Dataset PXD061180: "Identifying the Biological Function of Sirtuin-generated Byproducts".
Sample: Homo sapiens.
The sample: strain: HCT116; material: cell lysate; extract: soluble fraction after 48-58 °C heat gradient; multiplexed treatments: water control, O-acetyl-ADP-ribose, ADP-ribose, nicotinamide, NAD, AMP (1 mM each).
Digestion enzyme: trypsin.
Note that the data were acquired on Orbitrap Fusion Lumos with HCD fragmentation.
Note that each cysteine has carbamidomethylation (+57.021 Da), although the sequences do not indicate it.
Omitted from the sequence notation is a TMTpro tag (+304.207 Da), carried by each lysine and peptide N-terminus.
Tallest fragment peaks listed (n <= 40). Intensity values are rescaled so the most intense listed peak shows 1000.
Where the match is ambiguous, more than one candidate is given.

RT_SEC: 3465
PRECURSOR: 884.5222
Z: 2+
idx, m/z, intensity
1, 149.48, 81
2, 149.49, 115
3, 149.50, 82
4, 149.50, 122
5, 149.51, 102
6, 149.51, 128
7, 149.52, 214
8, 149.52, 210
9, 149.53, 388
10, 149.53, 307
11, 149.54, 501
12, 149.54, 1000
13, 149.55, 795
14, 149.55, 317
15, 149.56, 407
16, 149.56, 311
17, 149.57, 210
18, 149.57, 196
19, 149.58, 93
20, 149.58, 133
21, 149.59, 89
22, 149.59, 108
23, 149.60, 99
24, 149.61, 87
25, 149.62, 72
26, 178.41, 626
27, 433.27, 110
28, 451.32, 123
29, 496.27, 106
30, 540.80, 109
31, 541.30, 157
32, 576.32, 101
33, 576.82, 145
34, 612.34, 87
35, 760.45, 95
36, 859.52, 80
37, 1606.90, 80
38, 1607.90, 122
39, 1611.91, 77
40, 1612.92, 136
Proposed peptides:
#1 QVIDVLETDK: 0.90
Modified residues: only the fixed ones
Calculated mass: 1767.0275 Da
Precursor mass error: +1.3 ppm
Share of listed intensity explained: 5%
Backbone bonds with an ion: 4 of 9
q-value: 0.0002
Order taken from the database: V2-D4, L6-D9
Fragment matches: y1 +K (451.32), b1 +Q (433.27), b4 +VID (760.45), b5 +V (859.52)